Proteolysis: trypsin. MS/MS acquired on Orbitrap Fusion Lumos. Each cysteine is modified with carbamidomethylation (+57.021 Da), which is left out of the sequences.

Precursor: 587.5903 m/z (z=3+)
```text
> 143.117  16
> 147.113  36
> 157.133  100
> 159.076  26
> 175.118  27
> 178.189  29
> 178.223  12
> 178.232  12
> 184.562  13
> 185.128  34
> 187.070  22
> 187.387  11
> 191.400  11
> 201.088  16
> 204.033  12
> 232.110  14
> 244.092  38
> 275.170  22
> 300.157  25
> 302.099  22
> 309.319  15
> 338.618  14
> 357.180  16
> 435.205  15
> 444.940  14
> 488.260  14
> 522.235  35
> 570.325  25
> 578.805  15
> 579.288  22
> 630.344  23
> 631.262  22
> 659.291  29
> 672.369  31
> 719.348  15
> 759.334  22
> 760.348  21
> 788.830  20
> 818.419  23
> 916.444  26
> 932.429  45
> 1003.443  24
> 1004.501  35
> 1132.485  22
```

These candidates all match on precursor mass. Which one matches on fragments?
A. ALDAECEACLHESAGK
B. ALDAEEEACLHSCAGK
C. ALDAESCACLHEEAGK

Result: B, ALDAEEEACLHSCAGK.

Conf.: 0.99
Fragment matches: y1 = 147.113, y3 = 275.170, y4 = 435.205, y5 = 522.235, y6 = 659.291, y9 = 1003.443, y10 = 1132.485, y11(2+) = 631.262, y14(2+) = 788.830, b2 = 185.128, b3 = 300.157, a2 = 157.133